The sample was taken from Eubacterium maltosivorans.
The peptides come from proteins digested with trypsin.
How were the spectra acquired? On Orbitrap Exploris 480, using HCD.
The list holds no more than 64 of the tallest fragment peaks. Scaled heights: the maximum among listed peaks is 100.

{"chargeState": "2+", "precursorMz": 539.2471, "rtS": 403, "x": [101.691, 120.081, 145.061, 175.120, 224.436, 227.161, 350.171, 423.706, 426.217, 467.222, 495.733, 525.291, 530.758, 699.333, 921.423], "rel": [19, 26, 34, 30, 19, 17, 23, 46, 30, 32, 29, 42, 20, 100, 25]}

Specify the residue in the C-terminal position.
Arginine, written R.

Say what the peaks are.
120.08 (imm. F); 145.06 (b2); 175.12 (y1); 350.17 (y5^2); 423.71 (y6^2); 426.22 (y3); 467.22 (y7^2); 495.73 (y8^2); 525.29 (y4); 699.33 (y5)

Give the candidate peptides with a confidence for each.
{"SGSFC(+71.04)VNHR": "high, 90%"}

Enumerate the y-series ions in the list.
y1, y3, y4, y5, y6, y7 and y8.